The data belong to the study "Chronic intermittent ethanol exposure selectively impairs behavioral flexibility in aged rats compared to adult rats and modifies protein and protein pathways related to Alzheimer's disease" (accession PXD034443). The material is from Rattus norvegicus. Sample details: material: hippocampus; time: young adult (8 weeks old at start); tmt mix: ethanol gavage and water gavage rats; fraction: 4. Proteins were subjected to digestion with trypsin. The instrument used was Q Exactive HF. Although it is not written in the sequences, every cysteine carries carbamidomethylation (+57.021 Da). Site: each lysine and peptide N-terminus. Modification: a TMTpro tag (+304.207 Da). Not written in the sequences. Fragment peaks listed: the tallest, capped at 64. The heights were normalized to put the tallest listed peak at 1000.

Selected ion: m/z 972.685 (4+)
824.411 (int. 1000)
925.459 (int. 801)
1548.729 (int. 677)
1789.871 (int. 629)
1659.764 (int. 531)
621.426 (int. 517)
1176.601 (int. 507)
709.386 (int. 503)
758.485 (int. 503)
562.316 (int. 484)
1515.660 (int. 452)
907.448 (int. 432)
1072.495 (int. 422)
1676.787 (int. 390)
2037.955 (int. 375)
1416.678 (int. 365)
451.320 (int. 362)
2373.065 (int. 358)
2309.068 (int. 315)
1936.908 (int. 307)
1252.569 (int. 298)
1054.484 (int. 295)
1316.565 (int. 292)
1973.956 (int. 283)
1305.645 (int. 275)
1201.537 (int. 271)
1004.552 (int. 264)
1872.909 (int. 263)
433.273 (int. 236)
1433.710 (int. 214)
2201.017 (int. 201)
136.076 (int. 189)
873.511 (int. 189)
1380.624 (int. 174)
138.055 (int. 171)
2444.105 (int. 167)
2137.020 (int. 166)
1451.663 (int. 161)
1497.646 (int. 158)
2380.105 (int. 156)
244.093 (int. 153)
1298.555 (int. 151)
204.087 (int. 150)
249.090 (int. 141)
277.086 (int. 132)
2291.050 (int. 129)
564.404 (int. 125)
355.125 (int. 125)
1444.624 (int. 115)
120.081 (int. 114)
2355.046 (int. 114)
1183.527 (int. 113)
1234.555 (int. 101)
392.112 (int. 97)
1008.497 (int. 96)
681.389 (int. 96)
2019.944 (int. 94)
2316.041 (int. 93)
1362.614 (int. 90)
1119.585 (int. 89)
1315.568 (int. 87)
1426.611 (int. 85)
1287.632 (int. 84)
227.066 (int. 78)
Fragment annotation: F immonium at 120.081; Y immonium at 136.076; int. DQ at 244.093; int. TM[Oxidation] at 249.090; int. M[Oxidation]E at 277.086; int. M[Oxidation]ED at 392.112; b(1) at 433.273; y(1) at 451.320; b(2) at 562.316; y(2) at 564.404; y(3) at 621.426; a(3) at 681.389; b(3) at 709.386; y(4) at 758.485; b(4) at 824.411; y(5) at 873.511; b(5)-18 at 907.448; b(5) at 925.459; y(6) at 1004.552; b(6)-64 at 1008.497; b(6)-18 at 1054.484; b(6) at 1072.495; y(7) at 1119.585; y(8) at 1176.601; b(7)-18 at 1183.527; b(7) at 1201.537; b(8)-64 at 1252.569; y(9)-18 at 1287.632; b(8)-18 at 1298.555; y(9) at 1305.645; b(8) at 1316.565; b(9)-64 at 1380.624; y(10)-17 at 1416.678; b(9)-18 at 1426.611; y(10) at 1433.710; b(9) at 1444.624; b(10)-64 at 1451.663; b(10)-18 at 1497.646; b(10) at 1515.660; y(11) at 1548.729; y(12)-17 at 1659.764; y(12) at 1676.787; y(13) at 1789.871; y(14)-64 at 1872.909; y(14) at 1936.908; y(15)-64 at 1973.956; y(15)-18 at 2019.944; y(15) at 2037.955; y(16)-64 at 2137.020; y(16) at 2201.017; y(18)-64 at 2309.068; y(17) at 2316.041; y(18)-18 at 2355.046; y(18) at 2373.065; y(19)-64 at 2380.105; y(19) at 2444.105
What it could be:
1. QEFDTM[Oxidation]EDQAGDYTM[Oxidation]LQDQEGDMDHGLK (confidence 0.99)
Formula: C149[13C]14H249N37[15N]4O62S3
Intensity explained: 95%
Backbone bonds with an ion: 27 of 27
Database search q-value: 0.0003
Precursor neutral mass: 3886.711 Da
Stretches of unproven order: none